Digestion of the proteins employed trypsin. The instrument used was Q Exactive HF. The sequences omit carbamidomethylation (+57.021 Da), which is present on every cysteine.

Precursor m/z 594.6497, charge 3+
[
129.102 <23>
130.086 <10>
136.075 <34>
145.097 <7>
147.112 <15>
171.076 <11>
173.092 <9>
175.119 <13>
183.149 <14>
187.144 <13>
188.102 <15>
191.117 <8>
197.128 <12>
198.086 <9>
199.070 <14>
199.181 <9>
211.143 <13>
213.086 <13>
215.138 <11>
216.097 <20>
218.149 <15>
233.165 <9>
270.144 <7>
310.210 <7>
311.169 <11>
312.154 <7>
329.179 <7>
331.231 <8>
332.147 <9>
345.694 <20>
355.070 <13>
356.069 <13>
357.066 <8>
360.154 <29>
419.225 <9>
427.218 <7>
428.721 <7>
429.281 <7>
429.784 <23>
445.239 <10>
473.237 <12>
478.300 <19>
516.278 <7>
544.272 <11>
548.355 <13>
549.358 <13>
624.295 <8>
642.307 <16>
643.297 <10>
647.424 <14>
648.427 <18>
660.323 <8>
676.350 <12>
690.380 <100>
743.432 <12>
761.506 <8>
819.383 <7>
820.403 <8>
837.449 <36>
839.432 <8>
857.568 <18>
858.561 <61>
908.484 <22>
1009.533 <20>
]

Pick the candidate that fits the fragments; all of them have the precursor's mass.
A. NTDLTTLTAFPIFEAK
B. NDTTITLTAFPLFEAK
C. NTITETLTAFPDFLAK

Answer: C, NTITETLTAFPDFLAK. b and y ions matched: 3 for A, 2 for B and 13 for C.

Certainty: 99%
Ion assignments: 147.112 is y1, 218.149 is y2, 331.231 is y3, 478.300 is y4, 690.380 is y6, 345.694 is y6++, 837.449 is y7, 419.225 is y7++, 908.484 is y8, 1009.533 is y9, 216.097 is b2, 329.179 is b3, 660.323 is b6, 129.102 is y1-H2O, 130.086 is y1-NH3, 198.086 is b2-H2O, 199.070 is b2-NH3, 311.169 is b3-H2O, 312.154 is b3-NH3, 642.307 is b6-H2O, 643.297 is b6-NH3, 188.102 is a2, 145.097 is TA-CO internal, 173.092 is TA internal, 187.144 is TI-CO internal, 197.128 is TI-H2O internal, 213.086 is PD internal, 215.138 is TI internal, 360.154 is FPD internal, 473.237 is PDFL internal, 544.272 is PDFLA internal